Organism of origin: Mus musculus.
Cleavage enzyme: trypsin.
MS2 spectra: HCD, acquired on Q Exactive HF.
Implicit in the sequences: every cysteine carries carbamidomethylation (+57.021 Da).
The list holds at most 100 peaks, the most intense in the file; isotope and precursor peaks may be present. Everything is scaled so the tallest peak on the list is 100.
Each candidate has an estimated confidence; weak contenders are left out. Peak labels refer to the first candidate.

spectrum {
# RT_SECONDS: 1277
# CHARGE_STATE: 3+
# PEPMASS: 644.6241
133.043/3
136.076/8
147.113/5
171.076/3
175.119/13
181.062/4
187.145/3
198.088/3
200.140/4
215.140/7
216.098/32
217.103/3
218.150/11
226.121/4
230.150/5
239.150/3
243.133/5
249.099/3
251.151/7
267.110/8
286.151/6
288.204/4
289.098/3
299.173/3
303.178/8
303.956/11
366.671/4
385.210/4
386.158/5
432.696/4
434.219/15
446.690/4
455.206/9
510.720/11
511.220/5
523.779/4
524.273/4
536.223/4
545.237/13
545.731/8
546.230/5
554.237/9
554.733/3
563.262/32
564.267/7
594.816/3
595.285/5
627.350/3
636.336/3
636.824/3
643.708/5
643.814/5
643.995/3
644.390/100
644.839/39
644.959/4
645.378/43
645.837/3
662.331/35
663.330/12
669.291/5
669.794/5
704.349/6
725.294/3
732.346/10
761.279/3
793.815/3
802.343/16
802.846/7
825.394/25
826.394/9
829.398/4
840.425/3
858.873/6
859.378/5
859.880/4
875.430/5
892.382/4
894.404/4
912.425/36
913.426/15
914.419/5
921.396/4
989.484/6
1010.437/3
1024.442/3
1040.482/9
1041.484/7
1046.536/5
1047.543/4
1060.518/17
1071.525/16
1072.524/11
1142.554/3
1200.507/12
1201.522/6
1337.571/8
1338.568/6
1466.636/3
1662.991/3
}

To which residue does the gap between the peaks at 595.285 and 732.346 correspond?
The gap is 137.061, which matches histidine (H), residue mass 137.059.

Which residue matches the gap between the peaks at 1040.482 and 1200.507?
The spacing of 160.025 matches cysteine (C) with carbamidomethylation, whose residue mass is 160.031.

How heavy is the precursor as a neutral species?
Take the m/z, subtract 1.00728, multiply what remains by 3, and you get 1930.850 Da.

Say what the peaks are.
| m/z | ion |
|---|---|
| 175.119 | y1 |
| 303.178 | y2 |
| 434.219 | y3 |
| 563.262 | y4 |
| 662.331 | y5 |
| 825.394 | y6 |
| 912.425 | y7 |
| 1040.482 | y8 |
| 1200.507 | y9 |
| 1337.571 | y10 |
| 669.291 | y10(2+) |
| 802.343 | y12(2+) |
| 216.098 | b2 |
| 595.285 | b5 |
| 732.346 | b6 |
| 366.671 | b6(2+) |
| 892.382 | b7 |
| 446.690 | b7(2+) |
| 510.720 | b8(2+) |
| 554.237 | b9(2+) |
| 286.151 | y2-17 |
| 725.294 | y11-17(2+) |
| 198.088 | b2-18 |
| 704.349 | a6 |
| 249.099 | int HE-18 |
| 251.151 | int IH |
| 267.110 | int HE |
| 289.098 | int CQ |
| 133.043 | C(cam) immonium |
| 136.076 | Y immonium |
| 217.103 | b2 M+1 |
| 511.220 | b8(2+) M+1 |
| 554.733 | b9(2+) M+1 |
| 564.267 | y4 M+1 |
| 663.330 | y5 M+1 |
| 669.794 | y10(2+) M+1 |
| 802.846 | y12(2+) M+1 |
| 826.394 | y6 M+1 |
| 913.426 | y7 M+1 |
| 1041.484 | y8 M+1 |
| 1338.568 | y10 M+1 |

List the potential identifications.
TNIHEHCQSYVEMQR
Confidence in the match: 0.99

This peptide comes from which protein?
SH3 and cysteine-rich domain-containing protein 3 (Stac3, Q8BZ71), residues 124 to 138.

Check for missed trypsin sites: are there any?
No site was missed.

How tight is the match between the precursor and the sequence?
Against the calculated m/z of 644.6211, the error is +4.7 ppm.

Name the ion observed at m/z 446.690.
m/z: 446.690 | Ion: b7(2+) | Description: the first 7 residues (TNIHEHC), charge 2+